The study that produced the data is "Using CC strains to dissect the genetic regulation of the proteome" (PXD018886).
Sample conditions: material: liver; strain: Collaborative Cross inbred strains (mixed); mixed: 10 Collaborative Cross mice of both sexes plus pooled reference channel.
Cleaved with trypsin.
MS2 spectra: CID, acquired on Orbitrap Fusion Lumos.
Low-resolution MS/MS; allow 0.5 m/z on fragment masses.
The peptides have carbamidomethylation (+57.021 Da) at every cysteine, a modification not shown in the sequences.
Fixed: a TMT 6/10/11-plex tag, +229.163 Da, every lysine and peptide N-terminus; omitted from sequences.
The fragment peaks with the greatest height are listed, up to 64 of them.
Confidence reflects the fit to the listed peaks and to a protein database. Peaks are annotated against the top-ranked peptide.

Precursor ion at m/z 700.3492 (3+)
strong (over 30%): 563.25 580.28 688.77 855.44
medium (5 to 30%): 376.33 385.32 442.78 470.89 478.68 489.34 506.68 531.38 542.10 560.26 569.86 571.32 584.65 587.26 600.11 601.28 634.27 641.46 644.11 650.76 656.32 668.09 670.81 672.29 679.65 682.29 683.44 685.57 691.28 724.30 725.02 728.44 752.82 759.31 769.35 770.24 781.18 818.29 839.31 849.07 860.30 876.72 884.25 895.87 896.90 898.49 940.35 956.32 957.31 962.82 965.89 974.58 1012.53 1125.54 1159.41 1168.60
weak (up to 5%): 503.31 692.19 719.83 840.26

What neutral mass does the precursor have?
Subtract 1.00728 from the m/z and multiply the result by 3: 2098.026 Da.

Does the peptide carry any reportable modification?
No, nothing to report.

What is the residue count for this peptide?
Peptide length = 16 residues.

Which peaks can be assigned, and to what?
503.31 = y4 | 560.26 = y5 +G | 818.29 = y7 +EE | 580.28 = y10²⁺ +PML | 839.31 = b5 | 940.35 = b6 +T | 1168.60 = b8 +PM | 641.46 = b9²⁺ +L | 962.82 = b15²⁺ | 385.32 = y3-NH3 | 672.29 = y6-NH3 | 571.32 = y10-H2O²⁺ | 587.26 = b3-H2O | 896.90 = b14-H2O²⁺

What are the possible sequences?
DPYSFTPMLEEGTLNR (99%)

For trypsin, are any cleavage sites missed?
No missed sites.

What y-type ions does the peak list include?
y4, y5, y7 and y10.

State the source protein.
Pyridine nucleotide-disulfide oxidoreductase domain-containing protein 2 (Pyroxd2, Q3U4I7), residues 115 to 130.

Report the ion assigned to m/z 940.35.
The annotation at m/z 940.35 is b6, which stands for the first 6 residues (DPYSFT), charge 1+.